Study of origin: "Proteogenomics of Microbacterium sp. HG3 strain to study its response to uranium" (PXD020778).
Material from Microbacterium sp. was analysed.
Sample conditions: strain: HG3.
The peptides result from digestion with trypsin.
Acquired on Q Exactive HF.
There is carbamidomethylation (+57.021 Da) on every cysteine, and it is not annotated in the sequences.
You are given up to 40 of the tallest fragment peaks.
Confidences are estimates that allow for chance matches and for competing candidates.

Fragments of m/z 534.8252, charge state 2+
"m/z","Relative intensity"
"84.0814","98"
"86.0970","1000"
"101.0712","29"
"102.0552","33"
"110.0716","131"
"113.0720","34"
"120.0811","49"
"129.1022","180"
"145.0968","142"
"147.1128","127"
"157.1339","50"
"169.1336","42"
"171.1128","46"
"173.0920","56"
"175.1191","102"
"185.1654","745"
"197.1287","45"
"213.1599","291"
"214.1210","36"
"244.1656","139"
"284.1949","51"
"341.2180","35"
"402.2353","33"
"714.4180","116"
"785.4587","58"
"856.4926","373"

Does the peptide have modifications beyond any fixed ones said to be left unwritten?
Negative.

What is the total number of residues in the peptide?
Residues: 11.

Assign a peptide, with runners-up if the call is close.
IVAAVNVSAPK
Estimated confidence: confident, 99%

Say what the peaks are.
84.0814 is immonium K-NH3, 86.0970 is immonium L/I, 129.1022 is y1-H2O, 147.1128 is y1, 171.1128 is internal VA, 185.1654 is a2, 213.1599 is b2, 214.1210 is internal VN, 244.1656 is y2, 284.1949 is b3, 341.2180 is internal VAAV, 402.2353 is y4, 714.4180 is y7, 785.4587 is y8, 856.4926 is y9

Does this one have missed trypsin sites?
No missed cleavages.

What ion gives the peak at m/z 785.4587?
m/z 785.4587, ion y8, the last 8 residues (AVNVSAPK), charge 1+.

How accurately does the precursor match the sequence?
Theoretical m/z = 534.8242, thus error = +1.8 ppm.